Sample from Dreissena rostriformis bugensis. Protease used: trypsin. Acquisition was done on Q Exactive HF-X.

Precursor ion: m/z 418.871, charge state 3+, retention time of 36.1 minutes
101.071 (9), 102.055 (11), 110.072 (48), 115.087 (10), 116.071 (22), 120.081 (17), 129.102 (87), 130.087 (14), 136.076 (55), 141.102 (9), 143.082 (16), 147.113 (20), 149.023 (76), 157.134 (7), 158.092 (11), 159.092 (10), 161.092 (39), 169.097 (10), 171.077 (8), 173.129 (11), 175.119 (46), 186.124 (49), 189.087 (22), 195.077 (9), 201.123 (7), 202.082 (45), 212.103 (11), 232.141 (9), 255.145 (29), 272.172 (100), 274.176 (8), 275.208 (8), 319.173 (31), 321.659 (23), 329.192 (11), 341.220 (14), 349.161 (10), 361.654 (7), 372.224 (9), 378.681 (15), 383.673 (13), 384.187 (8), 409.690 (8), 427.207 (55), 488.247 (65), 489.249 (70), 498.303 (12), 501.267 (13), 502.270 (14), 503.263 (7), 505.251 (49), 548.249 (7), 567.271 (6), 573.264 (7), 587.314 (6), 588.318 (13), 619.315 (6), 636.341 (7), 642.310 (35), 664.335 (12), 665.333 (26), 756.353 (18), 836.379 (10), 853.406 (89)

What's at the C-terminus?
Arginine (R)

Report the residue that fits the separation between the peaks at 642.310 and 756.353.
The gap is 114.043, which matches asparagine (N), residue mass 114.043.

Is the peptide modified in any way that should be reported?
Modifications to report: none.

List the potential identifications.
TSNVPNHWSGR
Chance of being right: 99%
Could also be: none in contention

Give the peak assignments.
- 175.119: y1
- 232.141: y2
- 319.173: y3
- 505.251: y4
- 642.310: y5
- 321.659: y5^2+
- 756.353: y6
- 378.681: y6^2+
- 853.406: y7
- 427.207: y7^2+
- 189.087: b2
- 158.092: y1-NH3
- 836.379: y7-NH3
- 171.077: b2-H2O
- 384.187: b4-H2O
- 161.092: a2
- 349.161: internal PNH
- 110.072: Imm-H
- 159.092: Imm-W

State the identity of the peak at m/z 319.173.
What appears at m/z 319.173 is y3, namely the last 3 residues (SGR), charge 1+.

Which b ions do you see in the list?
b2.

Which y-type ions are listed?
y1, y2, y3, y4, y5, y6 and y7.